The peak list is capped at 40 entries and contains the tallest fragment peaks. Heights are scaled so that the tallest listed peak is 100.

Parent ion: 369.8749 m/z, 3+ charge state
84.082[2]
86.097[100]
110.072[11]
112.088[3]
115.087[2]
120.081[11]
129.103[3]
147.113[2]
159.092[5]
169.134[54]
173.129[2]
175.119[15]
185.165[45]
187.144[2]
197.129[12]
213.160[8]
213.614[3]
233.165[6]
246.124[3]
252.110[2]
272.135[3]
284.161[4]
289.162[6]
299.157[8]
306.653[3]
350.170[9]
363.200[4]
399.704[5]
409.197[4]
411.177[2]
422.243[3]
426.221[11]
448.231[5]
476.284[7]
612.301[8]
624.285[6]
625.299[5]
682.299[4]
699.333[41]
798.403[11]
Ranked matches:
  VLPVSWHNR 99%
PTMs: none
Formula: C51H78N16O12
Calculated monoisotopic mass: 1106.5985 Da
Mass error: +3.9 ppm
Matched intensity: 86%
Bonds covered: 7 of 8
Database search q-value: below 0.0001
Protein's organism: Mus musculus
Residues whose order the peaks leave open: V1-L2
Ions assigned: 86.097 immonium L/I, 110.072 immonium H, 112.088 immonium R-NH3, 159.092 immonium W, 169.134 int PV-CO, 175.119 y1, 185.165 a2, 197.129 int PV, 213.160 b2, 213.614 y3(2+), 252.110 int HN, 272.135 y2-NH3, 284.161 int PVS, 289.162 y2, 299.157 y7(3+), 306.653 y4(2+), 350.170 y5(2+), 399.704 y6(2+), 409.197 y3-NH3, 411.177 int SWH, 426.221 y3, 448.231 y7(2+), 612.301 y4, 699.333 y5, 798.403 y6

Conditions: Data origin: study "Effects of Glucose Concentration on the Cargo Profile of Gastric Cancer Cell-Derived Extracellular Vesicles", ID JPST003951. Organism of origin: Mus musculus. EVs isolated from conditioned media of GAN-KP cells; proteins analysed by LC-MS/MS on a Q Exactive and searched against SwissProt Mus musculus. The sample: strain: GAN-KP gastric cancer cells; material: extracellular vesicles from conditioned medium. The proteins were cleaved with trypsin. Mass spectrometer: Q Exactive.